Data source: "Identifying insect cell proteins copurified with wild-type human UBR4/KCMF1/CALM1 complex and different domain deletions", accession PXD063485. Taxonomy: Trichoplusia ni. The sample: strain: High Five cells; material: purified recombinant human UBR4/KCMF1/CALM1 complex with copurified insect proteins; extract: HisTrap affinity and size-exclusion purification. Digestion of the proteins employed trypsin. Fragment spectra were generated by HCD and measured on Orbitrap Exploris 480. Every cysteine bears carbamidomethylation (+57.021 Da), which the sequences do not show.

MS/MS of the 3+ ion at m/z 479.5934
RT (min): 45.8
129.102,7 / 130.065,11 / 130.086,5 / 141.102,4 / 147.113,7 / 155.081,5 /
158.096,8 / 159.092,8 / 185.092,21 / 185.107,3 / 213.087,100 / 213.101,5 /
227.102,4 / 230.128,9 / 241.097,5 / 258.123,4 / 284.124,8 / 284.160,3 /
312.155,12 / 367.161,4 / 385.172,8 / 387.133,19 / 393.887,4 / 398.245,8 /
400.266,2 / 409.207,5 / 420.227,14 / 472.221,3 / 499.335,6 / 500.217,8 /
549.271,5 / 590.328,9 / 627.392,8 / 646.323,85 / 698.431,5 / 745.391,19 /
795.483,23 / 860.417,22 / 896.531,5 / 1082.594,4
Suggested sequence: WAPGETPAQVRPK
Confidence: high, 99%
Other candidates: none found
Precursor mass error: +0.8 ppm; Explained intensity: 26%; Source protein: Titin isoform X1 (LOC113495447, A0A7E5VNR1); Neutral mass: 1435.758 Da; Residues the ladder does not order: W1-A2, G4-E5, R11-P12
Ion assignments:
  147.113 y1
  400.266 y3
  499.335 y4
  627.392 y5
  698.431 y6
  795.483 y7
  398.245 y7^2
  896.531 y8
  1082.594 y10
  590.328 y11^2
  393.887 y11^3
  258.123 b2
  129.102 y1-18
  130.086 y1-17
  230.128 a2
  284.124 int PGE
  385.172 int PGET
  159.092 Imm-W